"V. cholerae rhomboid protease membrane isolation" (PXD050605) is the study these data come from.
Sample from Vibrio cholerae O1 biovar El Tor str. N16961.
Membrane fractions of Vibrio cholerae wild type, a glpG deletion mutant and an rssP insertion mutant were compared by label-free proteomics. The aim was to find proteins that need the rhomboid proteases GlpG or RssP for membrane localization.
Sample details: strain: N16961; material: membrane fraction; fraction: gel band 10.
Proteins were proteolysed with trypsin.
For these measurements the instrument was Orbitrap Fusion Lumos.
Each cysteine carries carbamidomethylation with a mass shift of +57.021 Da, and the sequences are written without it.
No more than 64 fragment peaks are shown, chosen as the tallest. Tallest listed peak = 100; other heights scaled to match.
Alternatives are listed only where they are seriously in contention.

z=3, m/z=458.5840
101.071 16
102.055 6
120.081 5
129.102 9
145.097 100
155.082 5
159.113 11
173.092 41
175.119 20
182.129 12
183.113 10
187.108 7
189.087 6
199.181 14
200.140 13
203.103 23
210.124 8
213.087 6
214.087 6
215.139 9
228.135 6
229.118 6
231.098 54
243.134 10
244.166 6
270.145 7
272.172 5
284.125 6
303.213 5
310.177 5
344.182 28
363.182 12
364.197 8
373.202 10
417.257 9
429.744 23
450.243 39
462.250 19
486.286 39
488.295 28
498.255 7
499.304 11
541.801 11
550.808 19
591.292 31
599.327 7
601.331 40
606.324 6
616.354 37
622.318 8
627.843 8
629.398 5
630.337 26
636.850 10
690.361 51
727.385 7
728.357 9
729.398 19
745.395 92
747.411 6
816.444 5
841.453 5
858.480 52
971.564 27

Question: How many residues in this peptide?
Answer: The peptide has 12 residues.

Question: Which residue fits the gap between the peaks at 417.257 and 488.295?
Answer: The gap amounts to 71.038; the matching residue is alanine (A) at residue mass 71.037.

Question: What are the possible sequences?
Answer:
* TATELIEQANKR (near certain)

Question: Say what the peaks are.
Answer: y1 +R at 175.119, y2 +K at 303.213, y3 +N at 417.257, y4 +A at 488.295, y5 +Q at 616.354, y6 +E at 745.395, y6++ at 373.202, y7 +I at 858.480, y7++ at 429.744, y8 +L at 971.564, y8++ at 486.286, y9++ +E at 550.808, y10++ +T at 601.331, y11++ +A at 636.850, b2 +TA at 173.092, y5-NH3 at 599.327, y6-H2O at 727.385, y6-H2O++ at 364.197, y7-NH3 at 841.453, y9-H2O++ at 541.801, y11-H2O++ at 627.843, b2-H2O at 155.082, b5-H2O at 498.255, a2 at 145.097, int(TE-CO) at 203.103, int(TE-H2O) at 213.087, int(EL-CO) at 215.139, int(TE) at 231.098, int(EL) at 243.134, int(TEL) at 344.182, imm(Q) at 101.071, imm(E) at 102.055
Another precursor seems to contribute: QVVEVMGR (2+), giving b2 at 228.135, y3 at 363.182, y4 at 462.250, y5 at 591.292, y6 at 690.361